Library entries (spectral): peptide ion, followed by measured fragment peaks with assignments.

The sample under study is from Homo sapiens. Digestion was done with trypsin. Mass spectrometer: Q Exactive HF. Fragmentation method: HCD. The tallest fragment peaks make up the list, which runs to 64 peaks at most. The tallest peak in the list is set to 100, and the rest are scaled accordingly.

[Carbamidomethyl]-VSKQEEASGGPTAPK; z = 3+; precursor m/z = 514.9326
129.103 100.0 a1
244.167 44.7 y2
714.383 26.4 y8
627.350 25.4 y7
216.136 12.7 a2
785.420 10.5 y9
226.156 10.3 y2-H2O
570.329 10.1 y6
315.204 9.9 y3
513.307 9.6 y5
257.158 9.0 y5²⁺
453.213 8.6
199.109 7.1 int PT
147.114 6.4 y1
171.114 6.2 int PT-CO
198.125 5.6
366.182 4.9
238.121 4.8
471.223 4.6
629.333 4.4 b5
435.201 4.3
673.319 4.3
602.283 4.3
241.083 4.2
181.098 4.2 int PT-H2O
387.154 4.0 int QEE
384.191 3.8
416.253 3.8 y4
344.195 3.7 int SKQ
1043.508 3.7 y11
244.132 3.7 b2
145.061 3.6 int SG
295.143 3.6
586.285 3.6 y12²⁺
500.286 3.5 b4
258.110 3.4 int QE
524.252 3.3
914.458 3.2 y10
127.088 3.1 int GP-CO
185.130 3.1
473.242 3.0 int SKQE
758.374 2.9 b6
207.620 2.8
130.087 2.8 y1-NH3
1154.533 2.8 y12-NH3
568.276 2.6
744.404 2.5
155.082 2.5 int GP
519.254 2.5
309.158 2.5
285.667 2.4 y6²⁺
201.088 2.4 int EA
141.103 2.3
357.184 2.3
202.084 2.2 int SGG
379.689 2.1 b6²⁺
131.082 1.6
693.852 1.5 y14²⁺
1041.055 1.5
207.645 1.5
472.256 1.5
228.136 1.5
685.329 1.5
252.136 1.5
Probability correct: 0.90